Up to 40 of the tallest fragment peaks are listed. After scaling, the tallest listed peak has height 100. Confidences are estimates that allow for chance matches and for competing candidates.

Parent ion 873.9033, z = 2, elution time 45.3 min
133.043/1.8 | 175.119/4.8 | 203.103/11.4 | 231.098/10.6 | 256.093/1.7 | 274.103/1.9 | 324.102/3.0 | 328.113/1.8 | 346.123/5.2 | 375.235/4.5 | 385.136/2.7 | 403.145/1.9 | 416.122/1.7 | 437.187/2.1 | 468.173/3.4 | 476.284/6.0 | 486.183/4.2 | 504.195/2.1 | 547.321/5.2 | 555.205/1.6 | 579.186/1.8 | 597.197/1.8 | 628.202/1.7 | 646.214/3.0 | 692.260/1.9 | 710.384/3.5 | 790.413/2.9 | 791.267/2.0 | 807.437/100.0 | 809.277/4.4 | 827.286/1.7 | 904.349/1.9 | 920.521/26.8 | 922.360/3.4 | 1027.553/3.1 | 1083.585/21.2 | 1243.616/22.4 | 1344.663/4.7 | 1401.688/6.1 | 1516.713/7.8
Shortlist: {"TEDGTC[Carbamidomethyl]YLPYATSLR": "99%"}
Mods: carbamidomethylation on C6 | Formula: C75H115N19O27S | Precursor error: -0.6 ppm | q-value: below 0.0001 | Protein's organism: Photorhabdus laumondii | Precursor neutral mass: 1745.792 Da | Residues the ladder does not order: T1-E2, S13-L14
Assigned peaks: 175.119 y1+, 375.235 y3+, 476.284 y4+, 547.321 y5+, 710.384 y6+, 807.437 y7+, 920.521 y8+, 1083.585 y9+, 1243.616 y10+, 1344.663 y11+, 1401.688 y12+, 1516.713 y13+, 231.098 b2+, 346.123 b3+, 403.145 b4+, 504.195 b5+, 827.286 b7+, 790.413 y7-NH3+, 328.113 b3-H2O+, 385.136 b4-H2O+, 486.183 b5-H2O+, 646.214 b6-H2O+, 809.277 b7-H2O+, 922.360 b8-H2O+, 203.103 a2+, 256.093 internal-DGT-H2O, 274.103 internal-DGT, 324.102 internal-C[Carbamidomethyl]Y, 437.187 internal-C[Carbamidomethyl]YL, 133.043 imm. C(cam)

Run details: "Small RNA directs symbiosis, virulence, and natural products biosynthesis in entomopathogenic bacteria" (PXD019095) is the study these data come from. The origin of the sample is Photorhabdus laumondii. Enzymatic digestion was performed using trypsin. Recorded on Q Exactive.